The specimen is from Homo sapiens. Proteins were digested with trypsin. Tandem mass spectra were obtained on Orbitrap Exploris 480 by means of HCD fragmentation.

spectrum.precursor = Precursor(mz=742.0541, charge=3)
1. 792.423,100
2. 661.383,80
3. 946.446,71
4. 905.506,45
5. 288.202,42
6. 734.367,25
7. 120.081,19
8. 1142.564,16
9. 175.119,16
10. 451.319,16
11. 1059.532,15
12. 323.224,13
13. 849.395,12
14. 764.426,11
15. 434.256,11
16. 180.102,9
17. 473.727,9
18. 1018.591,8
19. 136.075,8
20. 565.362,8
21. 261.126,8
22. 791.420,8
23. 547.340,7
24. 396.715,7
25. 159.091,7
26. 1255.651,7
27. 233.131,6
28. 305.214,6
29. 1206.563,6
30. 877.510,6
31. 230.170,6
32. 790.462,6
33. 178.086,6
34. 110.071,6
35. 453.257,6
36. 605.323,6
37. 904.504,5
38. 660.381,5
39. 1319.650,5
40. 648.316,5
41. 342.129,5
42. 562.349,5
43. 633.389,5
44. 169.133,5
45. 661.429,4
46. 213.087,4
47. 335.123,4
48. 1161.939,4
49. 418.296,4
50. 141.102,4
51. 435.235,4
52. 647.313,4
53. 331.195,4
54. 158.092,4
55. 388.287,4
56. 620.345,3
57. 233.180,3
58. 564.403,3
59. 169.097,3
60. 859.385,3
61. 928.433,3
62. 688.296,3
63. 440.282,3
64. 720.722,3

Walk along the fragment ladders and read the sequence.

The neutral mass is 2223.140 Da for the 3+ precursor at m/z 742.0541.

The y series goes from the C-terminus, and its starting value is water plus a proton (19.018):
y1 175.119: +156.101 = R
y2 288.202: +113.083 = L/I
y 605.323: +317.121 = possibly M + W
y 734.367: +129.044 = E
y 849.395: +115.028 = D
y 946.446: +97.051 = P
y 1059.532: +113.086 = L/I
y 1206.563: +147.031 = M(+15.99)
y 1319.650: +113.087 = L/I
Step from the final y ion to the whole peptide (MH+): 904.50 = a gap that this step does not resolve

The b-ion series, read from the N-terminus, with a start of 1.007 (one proton):
b1 434.256: +433.249 = E with the terminal +304.21
b2 547.340: +113.084 = L/I
b3 661.383: +114.043 = N
b4 792.423: +131.040 = M
b5 905.506: +113.083 = L/I
b6 1018.591: +113.085 = L/I

From these steps alone: (+304.21)-ELNMLLM(+15.99)LPDE{317.121}LR. L = Leu or Ile.

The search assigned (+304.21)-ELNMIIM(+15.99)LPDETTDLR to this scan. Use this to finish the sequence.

- TTD: calculated 317.122, observed 317.121
Total: 2223.145 Da calculated, 2223.140 Da from the precursor.

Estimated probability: 99%
Ions assigned: y1-17 (158.092), y1 (175.119), int. PD (213.087), int. IM(+15.99)-28 (233.131), int. IM(+15.99) (261.126), y2 (288.202), tag ion (305.214), int. PDE (342.129), b1 (434.256), y8^2 (473.727), b2 (547.340), y5 (605.323), a3 (633.389), b3 (661.383), precursor-64^3 (720.722), y6 (734.367), a4 (764.426), b4 (792.423), y7 (849.395), a5 (877.510), b5 (905.506), y8-18 (928.433), y8 (946.446), b6 (1018.591), y9 (1059.532), y10-64 (1142.564), y10 (1206.563), y11-64 (1255.651), y11 (1319.650)